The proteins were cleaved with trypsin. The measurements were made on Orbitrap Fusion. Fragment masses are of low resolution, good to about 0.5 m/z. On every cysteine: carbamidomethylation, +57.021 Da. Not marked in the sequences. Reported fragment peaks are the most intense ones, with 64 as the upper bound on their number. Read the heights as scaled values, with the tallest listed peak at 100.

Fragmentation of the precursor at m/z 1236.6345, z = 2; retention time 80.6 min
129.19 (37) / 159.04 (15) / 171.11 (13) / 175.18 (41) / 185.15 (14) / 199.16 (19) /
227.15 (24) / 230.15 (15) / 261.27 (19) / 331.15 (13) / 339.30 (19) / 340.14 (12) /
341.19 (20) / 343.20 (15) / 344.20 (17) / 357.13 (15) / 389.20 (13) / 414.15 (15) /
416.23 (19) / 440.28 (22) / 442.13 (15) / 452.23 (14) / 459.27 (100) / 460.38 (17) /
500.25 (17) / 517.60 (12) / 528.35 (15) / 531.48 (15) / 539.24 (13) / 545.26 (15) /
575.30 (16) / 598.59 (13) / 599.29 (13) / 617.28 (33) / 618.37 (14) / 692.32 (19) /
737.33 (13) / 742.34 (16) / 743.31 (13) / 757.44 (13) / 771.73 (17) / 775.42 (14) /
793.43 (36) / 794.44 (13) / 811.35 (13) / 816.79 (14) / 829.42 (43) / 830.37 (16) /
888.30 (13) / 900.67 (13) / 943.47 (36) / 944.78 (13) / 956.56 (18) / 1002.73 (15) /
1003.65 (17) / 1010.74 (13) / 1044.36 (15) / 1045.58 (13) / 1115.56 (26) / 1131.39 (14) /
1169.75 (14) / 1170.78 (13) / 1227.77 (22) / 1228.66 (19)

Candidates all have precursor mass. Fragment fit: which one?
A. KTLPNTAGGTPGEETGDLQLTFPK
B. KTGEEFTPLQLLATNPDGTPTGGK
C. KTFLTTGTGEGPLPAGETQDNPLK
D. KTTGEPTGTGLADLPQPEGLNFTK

Option B. For the b and y ions, the match counts are 4 for A, 16 for B, 6 for C and 4 for D.

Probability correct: 0.99
Annotation: {"129.19": "y1-H2O", "230.15": "b2", "261.27": "y3", "344.20": "y4-H2O", "416.23": "b4", "459.27": "y5", "460.38": "y5 13C", "545.26": "b5", "599.29": "y7-H2O", "617.28": "y7", "618.37": "y7 13C", "692.32": "b6", "775.42": "b7-H2O", "793.43": "b7", "794.44": "b7 13C", "829.42": "y9", "830.37": "y9 13C", "943.47": "y10", "1003.65": "b9", "1115.56": "y12", "1227.77": "parent-H2O++", "1228.66": "y13"}